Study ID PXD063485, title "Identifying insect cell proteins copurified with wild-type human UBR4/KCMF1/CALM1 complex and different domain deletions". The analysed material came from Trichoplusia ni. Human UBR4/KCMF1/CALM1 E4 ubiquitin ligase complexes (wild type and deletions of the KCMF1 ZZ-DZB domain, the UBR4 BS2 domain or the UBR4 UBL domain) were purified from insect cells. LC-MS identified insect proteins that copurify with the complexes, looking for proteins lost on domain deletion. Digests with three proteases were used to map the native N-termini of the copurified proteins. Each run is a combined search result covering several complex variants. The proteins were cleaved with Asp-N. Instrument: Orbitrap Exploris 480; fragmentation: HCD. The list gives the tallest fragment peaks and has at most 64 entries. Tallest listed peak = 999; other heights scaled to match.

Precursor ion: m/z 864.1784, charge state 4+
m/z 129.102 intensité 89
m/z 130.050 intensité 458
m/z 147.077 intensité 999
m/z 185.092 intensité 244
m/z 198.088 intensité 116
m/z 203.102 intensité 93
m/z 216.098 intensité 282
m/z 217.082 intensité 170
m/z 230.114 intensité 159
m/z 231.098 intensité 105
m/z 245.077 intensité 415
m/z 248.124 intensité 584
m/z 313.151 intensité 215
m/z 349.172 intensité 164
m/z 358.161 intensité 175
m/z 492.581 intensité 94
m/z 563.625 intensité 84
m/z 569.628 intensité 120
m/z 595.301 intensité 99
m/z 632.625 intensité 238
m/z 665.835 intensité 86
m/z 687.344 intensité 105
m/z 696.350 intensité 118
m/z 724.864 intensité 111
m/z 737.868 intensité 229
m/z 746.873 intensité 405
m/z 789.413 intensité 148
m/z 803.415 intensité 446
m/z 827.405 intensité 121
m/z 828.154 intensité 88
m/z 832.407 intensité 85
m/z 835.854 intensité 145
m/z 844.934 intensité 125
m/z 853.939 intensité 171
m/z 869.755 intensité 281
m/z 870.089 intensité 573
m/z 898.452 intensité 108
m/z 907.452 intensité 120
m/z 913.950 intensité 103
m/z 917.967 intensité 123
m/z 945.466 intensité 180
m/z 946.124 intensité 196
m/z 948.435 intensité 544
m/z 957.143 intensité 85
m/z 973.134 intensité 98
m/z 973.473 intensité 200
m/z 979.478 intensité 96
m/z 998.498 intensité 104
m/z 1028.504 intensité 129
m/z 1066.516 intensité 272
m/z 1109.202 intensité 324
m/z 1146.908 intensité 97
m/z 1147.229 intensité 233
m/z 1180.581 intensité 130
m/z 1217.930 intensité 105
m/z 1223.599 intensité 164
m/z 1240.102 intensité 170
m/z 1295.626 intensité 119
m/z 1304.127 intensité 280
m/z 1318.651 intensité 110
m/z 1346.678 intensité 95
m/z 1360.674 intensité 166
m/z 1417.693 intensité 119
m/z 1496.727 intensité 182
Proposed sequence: DELATLSKRNSDLEAQVRC(cam)YEQLNTGITTQ
Confidence in the match: fairly high, 90%
Calculated mass: 3452.6842 Da
Mass error: +0.1 ppm
Matched intensity: 43%
Bonds covered: 11 of 29
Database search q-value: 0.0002
Source protein: non-specific serine/threonine protein kinase (LOC113507599, A0A7E5WZD4)
Residues: 530-559
Organism: Trichoplusia ni
Explained peaks: 147.077 = y1; 248.124 = y2; 870.089 = b22+++ iso1; 130.050 = y1-NH3; 245.077 = b2; 869.755 = b22+++; 1304.127 = b22++; 1496.727 = b26++; 945.466 = b24+++; 358.161 = b3; 217.082 = a2; 1240.102 = b21++; 1360.674 = b23++; 349.172 = y3; 230.114 = y2-H2O; 907.452 = b23+++; 1295.626 = b22-NH3++; 1417.693 = b24++; 231.098 = y2-NH3; 665.835 = b12++